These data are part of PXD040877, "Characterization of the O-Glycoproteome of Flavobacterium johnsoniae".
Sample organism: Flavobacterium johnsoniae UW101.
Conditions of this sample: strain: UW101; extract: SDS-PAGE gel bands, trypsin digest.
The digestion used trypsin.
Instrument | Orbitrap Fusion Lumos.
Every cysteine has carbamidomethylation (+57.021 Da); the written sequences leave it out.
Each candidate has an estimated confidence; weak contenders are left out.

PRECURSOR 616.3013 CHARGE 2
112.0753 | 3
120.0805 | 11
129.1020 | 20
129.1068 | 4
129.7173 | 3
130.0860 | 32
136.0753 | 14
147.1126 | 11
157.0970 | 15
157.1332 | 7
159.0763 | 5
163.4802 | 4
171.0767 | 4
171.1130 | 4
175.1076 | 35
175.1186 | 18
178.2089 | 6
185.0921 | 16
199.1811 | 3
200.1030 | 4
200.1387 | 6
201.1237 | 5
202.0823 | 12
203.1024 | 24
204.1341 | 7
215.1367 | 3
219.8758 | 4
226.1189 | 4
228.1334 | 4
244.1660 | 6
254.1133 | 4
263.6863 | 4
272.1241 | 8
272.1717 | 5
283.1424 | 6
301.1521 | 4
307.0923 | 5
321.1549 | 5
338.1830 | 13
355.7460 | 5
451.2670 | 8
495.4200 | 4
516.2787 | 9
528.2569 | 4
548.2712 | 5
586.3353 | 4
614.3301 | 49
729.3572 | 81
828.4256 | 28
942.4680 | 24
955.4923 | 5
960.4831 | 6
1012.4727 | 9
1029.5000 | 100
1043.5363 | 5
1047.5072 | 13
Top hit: TTSNVDYLYR
Assignment confidence: 99%
Next best: none in contention
Mods: none
Chemical formula: C54H82N14O19
Intensity explained: 64%
Bond coverage: 8 of 9
Protein match: Two component regulator three Y domain protein (Fjoh_0602, A5FMD2)
Residues: 1227-1236
Precursor neutral mass: 1230.588 Da
Order taken from the database: none
Annotated peaks:
136.0753 Y immonium
175.1076 a2
175.1186 y1
185.0921 b2-H2O
202.0823 internal SN
203.1024 b2
272.1241 b3-H2O
283.1424 internal SNV-H2O
301.1521 internal SNV
321.1549 y2-NH3
338.1830 y2
451.2670 y3
614.3301 y4
729.3572 y5
828.4256 y6
942.4680 y7
1012.4727 y8-NH3
1029.5000 y8